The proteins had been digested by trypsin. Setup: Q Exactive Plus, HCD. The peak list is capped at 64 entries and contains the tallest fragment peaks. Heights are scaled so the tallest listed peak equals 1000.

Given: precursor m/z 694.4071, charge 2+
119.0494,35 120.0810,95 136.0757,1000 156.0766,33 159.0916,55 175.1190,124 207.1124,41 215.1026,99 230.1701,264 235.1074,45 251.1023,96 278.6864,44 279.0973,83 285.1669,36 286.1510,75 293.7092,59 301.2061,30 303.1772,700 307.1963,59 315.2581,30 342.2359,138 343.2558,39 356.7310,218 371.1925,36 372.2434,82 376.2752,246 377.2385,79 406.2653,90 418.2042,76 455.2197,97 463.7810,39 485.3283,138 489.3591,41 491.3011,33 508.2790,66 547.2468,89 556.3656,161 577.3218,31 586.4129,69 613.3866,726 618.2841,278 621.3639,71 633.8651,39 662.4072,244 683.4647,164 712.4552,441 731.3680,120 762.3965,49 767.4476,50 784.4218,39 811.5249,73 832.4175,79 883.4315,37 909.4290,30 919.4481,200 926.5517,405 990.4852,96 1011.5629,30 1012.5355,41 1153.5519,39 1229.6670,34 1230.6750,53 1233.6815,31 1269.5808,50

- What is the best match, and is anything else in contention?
  #1 [TMT6plex]-FMIYLDK[TMT6plex] (99%)

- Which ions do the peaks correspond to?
  120.0810	F immonium
136.0757	Y immonium
230.1701	tag ion
376.2752	y1
377.2385	b1
491.3011	y2
508.2790	b2
621.3639	b3
767.4476	y4
784.4218	b4
1011.5629	y6
1012.5355	b6
Another precursor seems to contribute: [TMT6plex]-AALAGVVDYASTLAEDQR [z=3] - y1 175.1190, y2 303.1772, b2 372.2434, y3 418.2042, b3 485.3283, y4 547.2468, b4 556.3656, b5 613.3866, y5 618.2841, b6 712.4552, y6 731.3680, b7 811.5249, y7 832.4175, y8 919.4481, b8 926.5517, y9 990.4852, y10 1153.5519